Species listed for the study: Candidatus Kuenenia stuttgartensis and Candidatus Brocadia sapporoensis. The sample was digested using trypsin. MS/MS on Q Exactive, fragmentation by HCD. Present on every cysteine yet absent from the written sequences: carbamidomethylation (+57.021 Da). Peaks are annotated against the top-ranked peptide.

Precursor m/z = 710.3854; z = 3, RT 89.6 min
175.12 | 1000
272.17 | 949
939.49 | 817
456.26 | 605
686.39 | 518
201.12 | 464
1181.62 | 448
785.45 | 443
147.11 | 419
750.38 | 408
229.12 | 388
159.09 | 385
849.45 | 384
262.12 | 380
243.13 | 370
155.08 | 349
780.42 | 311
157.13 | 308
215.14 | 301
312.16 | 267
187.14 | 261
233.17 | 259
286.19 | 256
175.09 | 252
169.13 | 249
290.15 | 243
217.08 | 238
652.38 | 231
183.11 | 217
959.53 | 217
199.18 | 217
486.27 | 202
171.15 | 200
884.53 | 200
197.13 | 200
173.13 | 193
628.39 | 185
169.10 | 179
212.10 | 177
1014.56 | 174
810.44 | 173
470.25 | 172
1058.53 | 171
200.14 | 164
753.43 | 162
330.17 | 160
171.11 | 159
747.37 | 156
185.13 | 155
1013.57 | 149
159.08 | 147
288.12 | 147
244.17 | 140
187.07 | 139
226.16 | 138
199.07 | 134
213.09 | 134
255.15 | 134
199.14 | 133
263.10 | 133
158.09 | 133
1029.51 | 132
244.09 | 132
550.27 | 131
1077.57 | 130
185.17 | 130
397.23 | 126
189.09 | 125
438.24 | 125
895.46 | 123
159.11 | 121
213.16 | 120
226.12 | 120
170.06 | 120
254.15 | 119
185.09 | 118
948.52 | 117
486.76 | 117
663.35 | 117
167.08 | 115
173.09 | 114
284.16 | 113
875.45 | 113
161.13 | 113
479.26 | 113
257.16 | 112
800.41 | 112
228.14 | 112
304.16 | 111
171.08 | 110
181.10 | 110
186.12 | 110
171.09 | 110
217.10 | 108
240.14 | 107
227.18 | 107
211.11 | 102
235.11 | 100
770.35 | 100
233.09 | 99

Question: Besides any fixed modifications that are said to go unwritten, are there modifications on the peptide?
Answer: The answer is yes: oxidation on M16.

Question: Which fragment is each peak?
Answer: y1 at 175.12, y2 at 290.15, y4 at 550.27, y5 at 663.35, y6 at 750.38, y7 at 849.45, y8 at 948.52, y9 at 1077.57, b4 at 456.26, b6 at 652.38, b7 at 753.43, b8 at 810.44, b9 at 939.49, b9^2 at 470.25, b11 at 1181.62, y1-NH3 at 158.09, y4-CH4SO at 486.27, y6-CH4SO at 686.39, y7-CH4SO at 785.45, y8-CH4SO at 884.53, y9-CH4SO at 1013.57, TGE internal at 288.12, DPV internal at 312.16, y9-CH4SO M+1 at 1014.56

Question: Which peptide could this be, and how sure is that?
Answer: ARIDPVTGEIEVVSLM[Oxidation]IDR
Estimated probability: 0.99
Other contenders: none close

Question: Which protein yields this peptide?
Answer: Heptaheme protein (KsCSTR_28150, Q1Q0T8, Kuenenia stuttgartiensis), residues 57 to 75.

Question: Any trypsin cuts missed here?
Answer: n = 1; after R2.

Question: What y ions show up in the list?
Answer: y1, y2, y4, y5, y6, y7, y8 and y9.

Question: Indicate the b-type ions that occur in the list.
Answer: b4, b6, b7, b8, b9 and b11.